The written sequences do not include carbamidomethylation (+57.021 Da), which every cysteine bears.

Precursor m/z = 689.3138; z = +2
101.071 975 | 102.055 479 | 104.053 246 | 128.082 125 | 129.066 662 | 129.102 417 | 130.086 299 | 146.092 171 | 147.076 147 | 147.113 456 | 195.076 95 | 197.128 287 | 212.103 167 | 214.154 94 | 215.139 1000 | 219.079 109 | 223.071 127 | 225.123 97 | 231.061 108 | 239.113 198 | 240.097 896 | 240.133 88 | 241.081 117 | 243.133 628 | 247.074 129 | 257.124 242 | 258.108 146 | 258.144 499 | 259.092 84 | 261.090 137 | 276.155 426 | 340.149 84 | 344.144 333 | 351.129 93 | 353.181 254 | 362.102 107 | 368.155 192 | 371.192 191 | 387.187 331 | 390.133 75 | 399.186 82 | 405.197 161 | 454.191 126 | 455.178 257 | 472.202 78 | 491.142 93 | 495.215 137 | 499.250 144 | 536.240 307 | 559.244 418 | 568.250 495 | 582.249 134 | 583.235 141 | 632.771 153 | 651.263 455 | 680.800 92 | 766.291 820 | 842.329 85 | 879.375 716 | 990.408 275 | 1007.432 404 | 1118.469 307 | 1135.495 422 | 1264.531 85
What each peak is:
mz,ion
147.113,y1 +K
276.155,y2 +E
405.197,y3 +E
536.240,y4 +M
651.263,y5 +D
766.291,y6 +D
879.375,y7 +L
1007.432,y8 +Q
1135.495,y9 +Q
568.250,y9(2+)
1264.531,y10 +E
632.771,y10(2+)
243.133,b2 +IE
371.192,b3 +Q
499.250,b4 +Q
129.102,y1-H2O
130.086,y1-NH3
258.144,y2-H2O
387.187,y3-H2O
990.408,y8-NH3
495.215,y8-H2O(2+)
1118.469,y9-NH3
559.244,y9-H2O(2+)
225.123,b2-H2O
353.181,b3-H2O
215.139,a2
680.800,parent-NH3(2+)
219.079,int(DM-CO)
231.061,int(DD)
240.097,int(EQ-H2O)
241.081,int(EE-H2O)
247.074,int(DM)
257.124,int(QQ)
258.108,int(EQ)
259.092,int(EE)
261.090,int(ME)
344.144,int(LDD)
362.102,int(DDM)
390.133,int(MEE)
472.202,int(QLDD)
491.142,int(DDME)
101.071,imm Q
102.055,imm E
104.053,imm M
Best match: IEQQLDDMEEK (prob. 99%)
Mods: none
Elemental formula: C56H92N14O24S
Precursor mass error: +0.1 ppm
Matched intensity: 81%
Bond coverage: 10 of 10
Protein match: BMA-MYO-3 (Bma-myo-3, A0A1P6BIP7)

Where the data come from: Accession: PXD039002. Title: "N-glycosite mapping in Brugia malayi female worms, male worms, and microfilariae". This sample is of Brugia malayi origin. The proteins were cleaved with trypsin. The measurements were made on Q Exactive.